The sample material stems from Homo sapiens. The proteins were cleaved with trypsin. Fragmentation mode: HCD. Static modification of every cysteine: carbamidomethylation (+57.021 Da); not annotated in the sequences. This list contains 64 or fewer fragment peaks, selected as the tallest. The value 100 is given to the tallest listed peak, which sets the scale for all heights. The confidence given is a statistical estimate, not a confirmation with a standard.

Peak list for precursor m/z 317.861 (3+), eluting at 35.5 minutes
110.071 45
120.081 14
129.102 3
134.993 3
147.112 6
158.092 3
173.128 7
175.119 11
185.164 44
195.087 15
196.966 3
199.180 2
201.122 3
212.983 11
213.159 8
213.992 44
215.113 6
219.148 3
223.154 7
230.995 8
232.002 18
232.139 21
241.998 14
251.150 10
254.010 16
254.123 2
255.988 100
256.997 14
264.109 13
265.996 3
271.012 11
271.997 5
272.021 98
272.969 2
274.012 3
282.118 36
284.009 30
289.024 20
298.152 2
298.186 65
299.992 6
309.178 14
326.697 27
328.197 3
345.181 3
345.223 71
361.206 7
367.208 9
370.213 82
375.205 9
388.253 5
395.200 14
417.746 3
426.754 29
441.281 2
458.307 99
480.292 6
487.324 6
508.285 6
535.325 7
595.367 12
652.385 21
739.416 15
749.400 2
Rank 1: VLSGHLLGR
Confidence: 0.99
Lower-ranked matches: nothing close
Modified residues: none
Elemental formula: C42H74N14O11
Intensity explained: 57%
Protein's organism: Homo sapiens
Residues whose order the peaks leave open: none
Fragment ions:
m/z 110.071: immonium H
m/z 158.092: y(1)-NH3+
m/z 173.128: internal LS-CO
m/z 175.119: y(1)+
m/z 185.164: a(2)+
m/z 195.087: internal GH
m/z 201.122: internal LS
m/z 213.159: b(2)+
m/z 215.113: y(2)-NH3+
m/z 223.154: internal HL-CO
m/z 232.139: y(2)+
m/z 251.150: internal HL
m/z 264.109: internal SGH-H2O
m/z 282.118: internal SGH
m/z 298.186: y(5)++
m/z 326.697: y(6)++
m/z 328.197: y(3)-NH3+
m/z 345.223: y(3)+
m/z 361.206: y(7)-H2O++
m/z 370.213: y(7)++
m/z 395.200: internal LSGH
m/z 417.746: y(8)-H2O++
m/z 426.754: y(8)++
m/z 441.281: y(4)-NH3+
m/z 458.307: y(4)+
m/z 595.367: y(5)+
m/z 652.385: y(6)+
m/z 739.416: y(7)+